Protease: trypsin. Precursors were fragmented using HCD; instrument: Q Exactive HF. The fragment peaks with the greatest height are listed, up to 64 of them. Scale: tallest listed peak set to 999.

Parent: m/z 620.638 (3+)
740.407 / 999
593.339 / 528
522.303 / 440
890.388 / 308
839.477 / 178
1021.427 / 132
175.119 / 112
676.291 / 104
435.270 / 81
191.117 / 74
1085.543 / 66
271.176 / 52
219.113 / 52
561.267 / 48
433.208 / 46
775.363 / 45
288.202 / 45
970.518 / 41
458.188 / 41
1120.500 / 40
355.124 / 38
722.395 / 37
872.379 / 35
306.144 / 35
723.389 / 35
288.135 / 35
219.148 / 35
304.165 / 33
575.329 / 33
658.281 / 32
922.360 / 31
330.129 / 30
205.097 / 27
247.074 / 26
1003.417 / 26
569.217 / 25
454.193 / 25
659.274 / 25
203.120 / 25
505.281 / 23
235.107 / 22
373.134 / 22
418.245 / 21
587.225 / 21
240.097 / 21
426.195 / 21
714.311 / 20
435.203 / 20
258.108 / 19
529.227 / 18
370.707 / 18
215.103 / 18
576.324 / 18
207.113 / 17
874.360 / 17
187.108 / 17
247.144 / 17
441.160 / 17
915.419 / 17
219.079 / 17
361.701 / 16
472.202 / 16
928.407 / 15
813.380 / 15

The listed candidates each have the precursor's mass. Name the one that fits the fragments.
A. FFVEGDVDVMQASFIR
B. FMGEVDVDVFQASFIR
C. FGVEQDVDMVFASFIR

It's C: FGVEQDVDMVFASFIR. A count of matched b and y ions gives 5 for A, 5 for B and 19 for C.

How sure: 0.99
Assignments: 175.12 (y1); 288.20 (y2); 435.27 (y3); 522.30 (y4); 593.34 (y5); 740.41 (y6); 370.71 (y6++); 839.48 (y7); 970.52 (y8); 1085.54 (y9); 205.10 (b2); 304.17 (b3); 433.21 (b4); 561.27 (b5); 676.29 (b6); 775.36 (b7); 890.39 (b8); 1021.43 (b9); 1120.50 (b10); 271.18 (y2-NH3); 418.25 (y3-NH3); 505.28 (y4-NH3); 575.33 (y5-H2O); 722.40 (y6-H2O); 361.70 (y6-H2O++); 658.28 (b6-H2O); 872.38 (b8-H2O); 1003.42 (b9-H2O); 187.11 (int(DV-CO)); 191.12 (int(FA-CO)); 207.11 (int(SF-CO)); 215.10 (int(DV)); 219.08 (int(DM-CO)); 219.11 (int(FA)); 219.15 (int(VF-CO)); 235.11 (int(SF)); 240.10 (int(EQ-H2O)); 247.07 (int(DM)); 247.14 (int(VF)); 258.11 (int(EQ)); 288.14 (int(FAS-H2O)); 306.14 (int(FAS)); 330.13 (int(DVD)); 355.12 (int(EQD-H2O)); 373.13 (int(EQD)); 458.19 (int(QDVD)); 472.20 (int(VEQD))